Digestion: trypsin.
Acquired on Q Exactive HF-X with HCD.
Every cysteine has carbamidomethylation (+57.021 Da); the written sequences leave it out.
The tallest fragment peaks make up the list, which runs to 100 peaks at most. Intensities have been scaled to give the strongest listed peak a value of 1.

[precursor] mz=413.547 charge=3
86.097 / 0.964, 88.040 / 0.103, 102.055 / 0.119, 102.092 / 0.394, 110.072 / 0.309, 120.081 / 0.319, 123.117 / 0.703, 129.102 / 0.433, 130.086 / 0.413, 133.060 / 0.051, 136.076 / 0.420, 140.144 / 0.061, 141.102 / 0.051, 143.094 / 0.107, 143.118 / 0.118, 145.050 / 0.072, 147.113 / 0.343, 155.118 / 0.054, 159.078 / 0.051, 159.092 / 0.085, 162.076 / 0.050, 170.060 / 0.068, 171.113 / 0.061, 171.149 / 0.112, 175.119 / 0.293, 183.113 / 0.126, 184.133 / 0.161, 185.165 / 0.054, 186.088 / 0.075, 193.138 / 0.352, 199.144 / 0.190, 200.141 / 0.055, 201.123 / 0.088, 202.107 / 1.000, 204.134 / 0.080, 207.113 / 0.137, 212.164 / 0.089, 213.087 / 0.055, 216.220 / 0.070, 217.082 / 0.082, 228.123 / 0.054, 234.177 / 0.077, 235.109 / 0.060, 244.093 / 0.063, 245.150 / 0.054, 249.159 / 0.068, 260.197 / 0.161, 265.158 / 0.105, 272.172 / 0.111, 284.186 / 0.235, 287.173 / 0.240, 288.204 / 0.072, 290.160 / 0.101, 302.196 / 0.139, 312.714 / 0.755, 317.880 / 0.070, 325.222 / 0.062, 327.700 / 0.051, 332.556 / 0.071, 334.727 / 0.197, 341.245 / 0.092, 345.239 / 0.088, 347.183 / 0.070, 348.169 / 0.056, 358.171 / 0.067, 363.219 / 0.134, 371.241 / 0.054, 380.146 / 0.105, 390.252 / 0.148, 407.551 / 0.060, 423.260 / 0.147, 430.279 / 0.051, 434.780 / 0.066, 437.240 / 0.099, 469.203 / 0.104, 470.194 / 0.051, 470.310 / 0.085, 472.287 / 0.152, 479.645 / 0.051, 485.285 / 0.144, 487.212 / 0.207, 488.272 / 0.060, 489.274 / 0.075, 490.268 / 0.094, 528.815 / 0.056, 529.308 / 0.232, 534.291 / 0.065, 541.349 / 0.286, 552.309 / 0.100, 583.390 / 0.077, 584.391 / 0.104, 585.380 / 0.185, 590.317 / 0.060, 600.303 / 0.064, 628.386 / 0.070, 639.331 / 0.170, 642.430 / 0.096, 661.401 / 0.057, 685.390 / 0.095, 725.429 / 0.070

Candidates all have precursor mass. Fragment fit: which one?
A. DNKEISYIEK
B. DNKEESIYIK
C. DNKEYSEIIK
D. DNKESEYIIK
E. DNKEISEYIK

Final answer: E, DNKEISEYIK. Matches among the b and y ions: 6 for A, 5 for B, 4 for C, 4 for D and 8 for E.

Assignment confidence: confident, 99%
Peak identities: Imm-L/I = 86.097; a1 = 88.040; Imm-E = 102.055; y1-H2O = 129.102; y1-NH3 = 130.086; Imm-Y = 136.076; y1 = 147.113; b4-H2O 2+ = 235.109; y2 = 260.197; b3 = 358.171; int. SEY = 380.146; prec-H2O 3+ = 407.551; y3 = 423.260; b4-H2O = 469.203; b4-NH3 = 470.194; b4 = 487.212; y4-H2O = 534.291; y4 = 552.309; b5 = 600.303; y5 = 639.331